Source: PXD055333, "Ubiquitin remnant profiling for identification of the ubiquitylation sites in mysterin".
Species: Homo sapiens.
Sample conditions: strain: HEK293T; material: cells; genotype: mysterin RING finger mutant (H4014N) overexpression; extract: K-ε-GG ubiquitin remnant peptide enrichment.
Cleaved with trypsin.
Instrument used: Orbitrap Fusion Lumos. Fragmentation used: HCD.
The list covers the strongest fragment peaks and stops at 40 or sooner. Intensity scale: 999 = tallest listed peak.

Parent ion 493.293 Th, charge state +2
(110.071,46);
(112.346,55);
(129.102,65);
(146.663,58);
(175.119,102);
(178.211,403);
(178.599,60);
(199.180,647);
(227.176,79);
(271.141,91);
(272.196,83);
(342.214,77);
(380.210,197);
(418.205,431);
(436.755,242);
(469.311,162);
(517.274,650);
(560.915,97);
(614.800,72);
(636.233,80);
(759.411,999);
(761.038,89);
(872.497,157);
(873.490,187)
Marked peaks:
175.12 → y1 +R
418.21 → y4 +GGE
517.27 → y5 +V
759.41 → y6 +K(gg)
380.21 → y6^2
872.50 → y7 +I
436.76 → y7^2
227.18 → b2 +II
469.31 → b3 +K(gg)
199.18 → a2
342.21 → int. K(gg)V
Candidates:
1. IIK(gg)VGGER (0.99)
Elemental formula: C42H76N14O13 | Explained intensity: 73% | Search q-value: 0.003 | Source protein: Actin-related protein 2 (ACTR2, P61160) | Residues: 251-258 | Species: Homo sapiens